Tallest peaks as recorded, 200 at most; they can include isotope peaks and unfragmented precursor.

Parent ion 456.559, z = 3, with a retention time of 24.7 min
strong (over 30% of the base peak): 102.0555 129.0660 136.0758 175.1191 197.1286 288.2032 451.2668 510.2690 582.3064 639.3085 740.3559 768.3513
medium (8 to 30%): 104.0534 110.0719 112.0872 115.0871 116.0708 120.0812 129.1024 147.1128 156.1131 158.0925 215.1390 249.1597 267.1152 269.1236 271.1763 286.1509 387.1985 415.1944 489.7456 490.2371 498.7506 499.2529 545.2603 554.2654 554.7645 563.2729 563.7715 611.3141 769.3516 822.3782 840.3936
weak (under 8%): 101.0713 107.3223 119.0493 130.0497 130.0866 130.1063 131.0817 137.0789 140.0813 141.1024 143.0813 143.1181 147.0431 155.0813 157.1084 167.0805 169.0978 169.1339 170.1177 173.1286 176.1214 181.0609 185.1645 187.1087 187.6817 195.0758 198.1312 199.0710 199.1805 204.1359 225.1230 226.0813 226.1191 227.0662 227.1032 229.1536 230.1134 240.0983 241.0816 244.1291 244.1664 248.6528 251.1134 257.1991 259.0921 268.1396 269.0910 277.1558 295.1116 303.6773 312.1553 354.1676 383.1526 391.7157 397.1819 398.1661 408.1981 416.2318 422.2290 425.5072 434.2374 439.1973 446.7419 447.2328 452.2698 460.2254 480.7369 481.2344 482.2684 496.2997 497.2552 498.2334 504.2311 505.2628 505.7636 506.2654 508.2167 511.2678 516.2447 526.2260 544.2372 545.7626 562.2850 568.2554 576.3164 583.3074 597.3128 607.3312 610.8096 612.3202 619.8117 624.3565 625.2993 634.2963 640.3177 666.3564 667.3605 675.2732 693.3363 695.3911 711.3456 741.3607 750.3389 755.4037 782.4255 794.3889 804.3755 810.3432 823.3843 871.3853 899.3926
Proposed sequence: EIEREEMYIR, probability 0.99
Formula: C58H94N16O20S | Monoisotopic mass: 1366.6551 Da | Intensity explained: 60% | Backbone bonds with an ion: 9 of 9 | Protein: Dedicator of cytokinesis protein 1 (DOCK1, Q14185) | Location: 1209-1218 | Protein's organism: Homo sapiens | Observed mass: 1366.655 Da | Order not shown by the fragments: none
Explained peaks: 175.1191 y1, 288.2032 y2, 451.2668 y3, 582.3064 y4, 711.3456 y5, 840.3936 y6, 498.7506 y7^2, 563.2729 y8^2, 619.8117 y9^2, 157.1084 y1-H2O, 158.0925 y1-NH3, 271.1763 y2-NH3, 434.2374 y3-NH3, 693.3363 y5-H2O, 822.3782 y6-H2O, 489.7456 y7-H2O^2, 490.2371 y7-NH3^2, 554.2654 y8-H2O^2, 610.8096 y9-H2O^2, 225.1230 b2-H2O, 354.1676 b3-H2O, 510.2690 b4-H2O, 639.3085 b5-H2O, 768.3513 b6-H2O, 899.3926 b7-H2O, 102.0555 a1, 215.1390 a2, 241.0816 internal EE-H2O, 249.1597 internal YI-CO, 259.0921 internal EE, 267.1152 internal MY-CO, 268.1396 internal ER-H2O, 277.1558 internal YI, 286.1509 internal ER, 295.1116 internal MY, 397.1819 internal ERE-H2O, 408.1981 internal MYI, 415.1944 internal ERE, 544.2372 internal EREE, 104.0534 imm(M), 112.0872 imm(R-NH3), 136.0758 imm(Y), 137.0789 imm(Y) M+1, 176.1214 y1 M+1, 452.2698 y3 M+1, 499.2529 y7^2 M+1, 511.2678 b4-H2O M+1, 554.7645 y8-H2O^2 M+1, 563.7715 y8^2 M+1, 583.3074 y4 M+1, 640.3177 b5-H2O M+1, 769.3516 b6-H2O M+1, 823.3843 y6-H2O M+1

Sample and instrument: Biological source: Homo sapiens. Cells fractionated into secreted, cytoplasmic and nuclear fractions; nuclear proteins digested; data-dependent bottom-up LC-MS/MS on Q Exactive Orbitrap; MaxQuant label-free quantification. Recorded for this sample: material: primary fibroblasts; treatment: untreated control; extract: nuclear protein fraction; method: LC-MS/MS Q Exactive, data-dependent, label-free. Cleaved with trypsin. How were the ions fragmented? By HCD.